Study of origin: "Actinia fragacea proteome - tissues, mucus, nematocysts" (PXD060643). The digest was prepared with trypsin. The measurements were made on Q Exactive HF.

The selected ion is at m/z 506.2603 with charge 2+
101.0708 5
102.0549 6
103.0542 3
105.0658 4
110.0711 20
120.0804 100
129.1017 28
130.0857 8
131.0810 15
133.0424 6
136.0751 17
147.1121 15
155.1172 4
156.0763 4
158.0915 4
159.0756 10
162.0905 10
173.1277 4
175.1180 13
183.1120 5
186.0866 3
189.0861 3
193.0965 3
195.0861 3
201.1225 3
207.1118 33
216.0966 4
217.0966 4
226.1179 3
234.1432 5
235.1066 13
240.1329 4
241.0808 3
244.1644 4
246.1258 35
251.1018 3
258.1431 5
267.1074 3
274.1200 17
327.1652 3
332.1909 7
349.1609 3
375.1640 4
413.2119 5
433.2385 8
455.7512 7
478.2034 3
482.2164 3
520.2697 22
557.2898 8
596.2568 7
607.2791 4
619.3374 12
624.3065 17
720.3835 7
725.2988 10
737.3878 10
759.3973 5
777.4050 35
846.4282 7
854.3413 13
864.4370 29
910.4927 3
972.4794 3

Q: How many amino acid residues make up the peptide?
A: Residues: 10.

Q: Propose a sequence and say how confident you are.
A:
- FSGTVSTGQK	0.99

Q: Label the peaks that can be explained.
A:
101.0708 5 Imm-Q
102.0549 6 ?
103.0542 3 ?
105.0658 4 ?
110.0711 20 ?
120.0804 100 Imm-F
129.1017 28 y1-H2O
130.0857 8 y1-NH3
131.0810 15 internal GT-CO
133.0424 6 ?
136.0751 17 ?
147.1121 15 y1
155.1172 4 ?
156.0763 4 ?
158.0915 4 internal GQ-CO
159.0756 10 internal GT
162.0905 10 ?
173.1277 4 internal TV-CO
175.1180 13 ?
183.1120 5 internal TV-H2O
186.0866 3 internal GQ
189.0861 3 internal ST
193.0965 3 ?
195.0861 3 ?
201.1225 3 internal TV
207.1118 33 a2
216.0966 4 ?
217.0966 4 b2-H2O
226.1179 3 ?
234.1432 5 ?
235.1066 13 b2
240.1329 4 ?
241.0808 3 ?
244.1644 4 ?
246.1258 35 ?
251.1018 3 ?
258.1431 5 y2-NH3
267.1074 3 ?
274.1200 17 b3-H2O
327.1652 3 ?
332.1909 7 y3
349.1609 3 ?
375.1640 4 b4-H2O
413.2119 5 ?
433.2385 8 y4
455.7512 7 ?
478.2034 3 ?
482.2164 3 ?
520.2697 22 y5
557.2898 8 ?
596.2568 7 ?
607.2791 4 ?
619.3374 12 y6
624.3065 17 ?
720.3835 7 y7
725.2988 10 ?
737.3878 10 ?
759.3973 5 y8-H2O
777.4050 35 y8
846.4282 7 y9-H2O
854.3413 13 ?
864.4370 29 y9
910.4927 3 ?
972.4794 3 ?

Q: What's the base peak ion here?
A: You are looking at Imm-F at m/z 120.0804, which corresponds to the immonium ion of phenylalanine.

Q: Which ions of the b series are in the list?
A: b2.